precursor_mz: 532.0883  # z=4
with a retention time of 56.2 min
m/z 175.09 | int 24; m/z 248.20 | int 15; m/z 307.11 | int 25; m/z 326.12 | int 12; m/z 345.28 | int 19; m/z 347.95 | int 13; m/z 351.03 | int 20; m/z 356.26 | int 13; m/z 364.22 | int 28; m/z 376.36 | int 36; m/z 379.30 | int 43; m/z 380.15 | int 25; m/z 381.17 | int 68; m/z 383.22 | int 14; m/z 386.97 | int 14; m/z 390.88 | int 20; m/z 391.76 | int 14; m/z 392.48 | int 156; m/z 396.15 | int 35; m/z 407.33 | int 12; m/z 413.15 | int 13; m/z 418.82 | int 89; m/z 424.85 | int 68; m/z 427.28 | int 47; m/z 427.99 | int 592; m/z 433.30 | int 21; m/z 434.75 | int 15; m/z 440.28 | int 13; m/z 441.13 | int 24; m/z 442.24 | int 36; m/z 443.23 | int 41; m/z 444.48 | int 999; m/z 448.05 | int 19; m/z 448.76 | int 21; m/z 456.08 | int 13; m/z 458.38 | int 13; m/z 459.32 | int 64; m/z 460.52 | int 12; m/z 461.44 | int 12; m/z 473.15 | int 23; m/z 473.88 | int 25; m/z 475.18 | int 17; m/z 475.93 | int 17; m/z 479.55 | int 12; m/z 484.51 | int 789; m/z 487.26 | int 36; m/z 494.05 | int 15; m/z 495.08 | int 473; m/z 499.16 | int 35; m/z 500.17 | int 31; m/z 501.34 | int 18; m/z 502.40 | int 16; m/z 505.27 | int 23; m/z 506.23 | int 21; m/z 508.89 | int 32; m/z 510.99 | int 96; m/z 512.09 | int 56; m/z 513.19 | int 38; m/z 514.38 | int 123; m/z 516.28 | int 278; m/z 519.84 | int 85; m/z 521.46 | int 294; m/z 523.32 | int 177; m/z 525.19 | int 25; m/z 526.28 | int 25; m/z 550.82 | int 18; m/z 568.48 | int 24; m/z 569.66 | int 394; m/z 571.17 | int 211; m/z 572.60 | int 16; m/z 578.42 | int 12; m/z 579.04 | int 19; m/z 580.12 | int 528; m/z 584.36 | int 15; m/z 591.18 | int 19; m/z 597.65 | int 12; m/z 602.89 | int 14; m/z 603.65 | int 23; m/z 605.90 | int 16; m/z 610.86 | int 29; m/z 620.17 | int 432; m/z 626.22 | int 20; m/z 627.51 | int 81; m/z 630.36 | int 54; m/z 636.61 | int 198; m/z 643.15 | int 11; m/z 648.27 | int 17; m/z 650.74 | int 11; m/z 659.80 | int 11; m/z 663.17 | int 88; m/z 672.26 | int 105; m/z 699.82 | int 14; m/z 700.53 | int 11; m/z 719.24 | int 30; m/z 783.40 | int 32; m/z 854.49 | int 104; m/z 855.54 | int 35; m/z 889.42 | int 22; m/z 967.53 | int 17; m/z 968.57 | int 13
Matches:
#1 (+229.16)-GATPGK(+42.01)ALVATPGK(+229.16)K(+229.16), probability 98%
PTMs: a TMT 6/10/11-plex tag on the N-terminus, acetylation on K6, a TMT 6/10/11-plex tag on K14 and a TMT 6/10/11-plex tag on K15; Monoisotopic mass: 2124.3239 Da; Share of listed intensity explained: 66%; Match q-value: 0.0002
Fragment ions:
ion	m/z
y1	376.36
b6^2	392.48
b7-18^2 or y8-18^3	418.82
b7^2	427.99
y4^2	444.48
b3	459.32
b3 isotope	460.52
b8^2	484.51
y5^2	495.08
b10^2	569.66
y7-18^2	571.17
y7^2	580.12
b11^2	620.17
y8-18^2	627.51
y8^2	636.61
y9-18^2	663.17
y9^2	672.26
b6	783.40
b7	854.49
b7 isotope	855.54

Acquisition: Biological source: Homo sapiens. Recorded for this sample: material: cells; health: high grade serous ovarian cancer; extract: acetyl-lysine peptide enrichment (acetylome); multiplexed conditions: cell line pairs (platinum-sensitive and resistant), carboplatin 8 h, 24 h or vehicle, plus bridge channel. Proteolysis: trypsin. Note that the data were acquired on Orbitrap Fusion with CID fragmentation. Fragment masses are of low resolution, good to about 0.5 m/z.